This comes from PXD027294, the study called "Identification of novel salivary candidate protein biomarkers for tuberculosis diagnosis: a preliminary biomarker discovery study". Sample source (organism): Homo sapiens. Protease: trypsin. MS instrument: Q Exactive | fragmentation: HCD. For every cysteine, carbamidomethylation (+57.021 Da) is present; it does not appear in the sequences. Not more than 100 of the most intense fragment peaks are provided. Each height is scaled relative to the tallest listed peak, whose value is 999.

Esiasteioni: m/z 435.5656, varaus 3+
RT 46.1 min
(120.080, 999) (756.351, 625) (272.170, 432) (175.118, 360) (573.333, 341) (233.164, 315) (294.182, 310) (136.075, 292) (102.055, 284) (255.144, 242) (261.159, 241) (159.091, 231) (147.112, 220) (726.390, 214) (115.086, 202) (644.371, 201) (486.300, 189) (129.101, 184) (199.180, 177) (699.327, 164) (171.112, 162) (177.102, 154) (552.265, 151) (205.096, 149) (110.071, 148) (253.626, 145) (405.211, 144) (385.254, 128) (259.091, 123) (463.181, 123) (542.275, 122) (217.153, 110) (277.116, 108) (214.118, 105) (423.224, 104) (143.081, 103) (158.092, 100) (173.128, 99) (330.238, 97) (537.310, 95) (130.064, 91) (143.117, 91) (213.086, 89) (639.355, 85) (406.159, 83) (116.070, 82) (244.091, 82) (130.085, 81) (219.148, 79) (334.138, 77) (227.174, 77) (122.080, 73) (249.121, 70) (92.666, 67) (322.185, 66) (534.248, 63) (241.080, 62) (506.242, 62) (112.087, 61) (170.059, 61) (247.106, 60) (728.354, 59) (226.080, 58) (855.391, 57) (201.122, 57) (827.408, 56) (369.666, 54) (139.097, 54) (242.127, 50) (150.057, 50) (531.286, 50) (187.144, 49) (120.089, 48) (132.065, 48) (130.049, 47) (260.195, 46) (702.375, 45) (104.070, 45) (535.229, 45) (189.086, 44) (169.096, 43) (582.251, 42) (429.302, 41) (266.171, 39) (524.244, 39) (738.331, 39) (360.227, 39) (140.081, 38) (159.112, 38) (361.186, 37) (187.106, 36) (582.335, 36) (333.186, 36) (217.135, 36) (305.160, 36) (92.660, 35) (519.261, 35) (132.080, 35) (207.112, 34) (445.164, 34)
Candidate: LFVNEESTIPR (99%)
Monoisotopic mass: 1303.6772 Da | Precursor error: -1.7 ppm | Intensity explained: 32% | Backbone bonds with an ion: 8 of 10 | Cleavage: one end was not made by the enzyme
Marked peaks:
ion	m/z
Imm-E	102.06
Imm-R-NH3	112.09
Imm-F	120.08
y_1-NH3	158.09
y_1	175.12
a_2	233.16
y_2-NH3	255.14
b_2	261.16
y_2	272.17
b_3	360.23
int(FVN)	361.19
y_3	385.25
y_4	486.30
y_5	573.33
y_6	702.38